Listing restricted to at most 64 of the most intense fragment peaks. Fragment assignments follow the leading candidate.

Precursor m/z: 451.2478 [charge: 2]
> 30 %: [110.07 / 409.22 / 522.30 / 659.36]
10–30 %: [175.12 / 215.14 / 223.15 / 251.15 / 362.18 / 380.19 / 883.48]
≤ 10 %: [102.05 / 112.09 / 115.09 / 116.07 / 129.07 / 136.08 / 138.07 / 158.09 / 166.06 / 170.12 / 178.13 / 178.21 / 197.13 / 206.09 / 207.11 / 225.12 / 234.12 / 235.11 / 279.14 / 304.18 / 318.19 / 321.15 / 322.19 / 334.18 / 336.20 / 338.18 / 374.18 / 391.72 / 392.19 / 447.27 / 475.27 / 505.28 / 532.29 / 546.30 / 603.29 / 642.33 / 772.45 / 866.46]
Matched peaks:
y1	175.12
y2	338.18
y3	409.22
y4	522.30
y5	659.36
y6	772.45
b3	380.19
y1-NH3	158.09
y2-NH3	321.15
y3-NH3	392.19
y4-NH3	505.28
y5-NH3	642.33
b2-H2O	225.12
b3-H2O	362.18
b4-H2O	475.27
b5-H2O	546.30
a1	102.05
a2	215.14
int(AY-CO)	207.11
int(LH-CO)	223.15
int(AY)	235.11
int(LH)	251.15
int(HIA)	322.19
H immonium	110.07
R-NH3 immonium	112.09
Y immonium	136.08
Peptide call: ELHIAYR (very strong)
Modifications: none
Formula: C41H64N12O11
Theoretical neutral mass: 900.4818 Da
Precursor error: -0.8 ppm
Explained intensity: 89%
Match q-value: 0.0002
Precursor neutral mass: 900.481 Da

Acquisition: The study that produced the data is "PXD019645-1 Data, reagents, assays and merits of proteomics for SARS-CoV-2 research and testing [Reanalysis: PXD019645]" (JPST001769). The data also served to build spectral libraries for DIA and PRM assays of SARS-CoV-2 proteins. The digestion used trypsin. The experiment used Orbitrap Fusion Lumos as its mass spectrometer.